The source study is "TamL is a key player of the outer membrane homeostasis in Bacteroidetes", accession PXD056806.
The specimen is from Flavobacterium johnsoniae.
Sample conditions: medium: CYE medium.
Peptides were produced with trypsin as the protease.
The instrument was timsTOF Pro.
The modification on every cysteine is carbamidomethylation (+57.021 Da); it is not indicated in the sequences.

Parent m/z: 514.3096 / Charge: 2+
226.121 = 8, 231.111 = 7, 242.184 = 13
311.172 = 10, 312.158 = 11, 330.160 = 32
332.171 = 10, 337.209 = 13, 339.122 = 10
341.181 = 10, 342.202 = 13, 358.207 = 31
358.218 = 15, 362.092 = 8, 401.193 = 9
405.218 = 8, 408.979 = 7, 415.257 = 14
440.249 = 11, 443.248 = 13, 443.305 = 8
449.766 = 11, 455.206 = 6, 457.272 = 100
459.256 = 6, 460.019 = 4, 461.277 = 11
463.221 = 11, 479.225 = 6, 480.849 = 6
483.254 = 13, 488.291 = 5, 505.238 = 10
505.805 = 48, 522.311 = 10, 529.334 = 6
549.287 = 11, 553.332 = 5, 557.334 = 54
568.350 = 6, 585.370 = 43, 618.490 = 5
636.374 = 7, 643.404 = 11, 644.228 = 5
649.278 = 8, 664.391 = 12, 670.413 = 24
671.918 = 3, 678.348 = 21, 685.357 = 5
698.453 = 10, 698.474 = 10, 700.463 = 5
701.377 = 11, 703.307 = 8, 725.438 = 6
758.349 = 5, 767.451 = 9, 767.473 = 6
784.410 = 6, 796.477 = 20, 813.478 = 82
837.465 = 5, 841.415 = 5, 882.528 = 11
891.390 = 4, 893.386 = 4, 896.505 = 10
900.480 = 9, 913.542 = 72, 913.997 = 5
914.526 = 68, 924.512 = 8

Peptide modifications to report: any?
No, none.

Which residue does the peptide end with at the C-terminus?
Lysine, written K.

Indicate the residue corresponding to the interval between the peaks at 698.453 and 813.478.
Here the gap is 115.025, a match for aspartate (D) with its residue mass of 115.027.

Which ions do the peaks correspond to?
358.21 y3, 457.27 y4, 585.37 y5, 698.45 y6, 813.48 y7, 914.53 y8, 443.25 b4, 670.41 b6, 341.18 y3-NH3, 440.25 y4-NH3, 553.33 b5-H2O, 242.18 int(LK), 311.17 int(VPN)

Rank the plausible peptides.
* ITDLKVPNK: 99%

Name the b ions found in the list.
b4 and b6.

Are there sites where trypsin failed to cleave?
After K5; 1 in total.

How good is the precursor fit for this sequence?
From the calculated m/z, 514.3109, an error of -2.6 ppm follows.